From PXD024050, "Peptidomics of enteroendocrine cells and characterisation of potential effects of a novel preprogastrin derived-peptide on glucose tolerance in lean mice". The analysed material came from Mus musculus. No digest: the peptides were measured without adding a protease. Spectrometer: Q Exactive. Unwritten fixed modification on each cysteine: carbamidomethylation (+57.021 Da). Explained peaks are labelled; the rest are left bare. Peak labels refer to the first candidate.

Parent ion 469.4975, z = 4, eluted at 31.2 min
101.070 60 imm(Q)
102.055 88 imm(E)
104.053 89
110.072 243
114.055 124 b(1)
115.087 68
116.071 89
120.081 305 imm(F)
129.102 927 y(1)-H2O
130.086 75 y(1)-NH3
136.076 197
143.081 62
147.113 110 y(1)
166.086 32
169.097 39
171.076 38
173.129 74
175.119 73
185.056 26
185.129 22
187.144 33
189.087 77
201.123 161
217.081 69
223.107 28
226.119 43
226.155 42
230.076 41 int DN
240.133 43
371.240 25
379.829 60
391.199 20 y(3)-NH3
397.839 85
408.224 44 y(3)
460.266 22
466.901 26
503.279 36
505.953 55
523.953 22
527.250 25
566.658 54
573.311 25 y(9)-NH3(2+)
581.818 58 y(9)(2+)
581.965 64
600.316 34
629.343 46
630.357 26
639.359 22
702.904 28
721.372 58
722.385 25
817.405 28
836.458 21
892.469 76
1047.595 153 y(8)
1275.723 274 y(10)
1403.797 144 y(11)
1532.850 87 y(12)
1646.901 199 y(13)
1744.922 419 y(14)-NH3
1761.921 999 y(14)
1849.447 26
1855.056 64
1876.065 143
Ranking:
* [+42.0106]-ADNEKLDNQRLKNFK - 99%
Bond coverage: 9 of 14
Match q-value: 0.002
Source protein: Importin subunit alpha-3 (Kpna4, O35343)
Organism: Mus musculus
Neutral mass: 1873.961 Da
Residues whose order the peaks leave open: N8-K12, N13-F14